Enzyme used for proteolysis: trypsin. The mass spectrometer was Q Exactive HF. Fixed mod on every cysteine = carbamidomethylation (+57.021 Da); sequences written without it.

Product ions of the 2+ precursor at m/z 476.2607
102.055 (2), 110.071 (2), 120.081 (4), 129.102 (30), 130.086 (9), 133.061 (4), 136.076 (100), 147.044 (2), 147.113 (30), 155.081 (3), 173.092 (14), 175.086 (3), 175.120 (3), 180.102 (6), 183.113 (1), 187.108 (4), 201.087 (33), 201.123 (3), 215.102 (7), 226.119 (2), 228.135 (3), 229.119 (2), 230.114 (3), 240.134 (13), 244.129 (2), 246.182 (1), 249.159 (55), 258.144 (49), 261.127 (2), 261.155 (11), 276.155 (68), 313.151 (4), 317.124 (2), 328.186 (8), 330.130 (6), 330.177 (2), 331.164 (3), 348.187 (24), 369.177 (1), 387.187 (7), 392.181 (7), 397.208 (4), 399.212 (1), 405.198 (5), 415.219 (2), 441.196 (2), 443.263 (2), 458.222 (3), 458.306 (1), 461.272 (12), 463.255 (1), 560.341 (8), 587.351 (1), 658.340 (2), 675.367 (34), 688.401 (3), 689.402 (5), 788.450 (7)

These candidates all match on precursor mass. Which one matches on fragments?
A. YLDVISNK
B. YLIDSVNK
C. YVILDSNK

(A)
Counting the matched b and y ions gives 8 for A, 4 for B and 4 for C.

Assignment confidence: 99%
Fragment annotation: {"129.102": "y1-18", "130.086": "y1-17", "136.076": "immonium Y", "147.113": "y1", "183.113": "internal-IS-18", "187.108": "internal-DV-28", "201.123": "internal-IS", "215.102": "internal-DV", "229.119": "internal-LD", "244.129": "y2-17", "249.159": "a2", "261.155": "y2", "328.186": "internal-LDV", "330.177": "y3-18", "331.164": "y3-17", "348.187": "y3", "392.181": "b3", "415.219": "internal-DVIS", "443.263": "y4-18", "461.272": "y4", "560.341": "y5", "658.340": "y6-17", "675.367": "y6", "788.450": "y7"}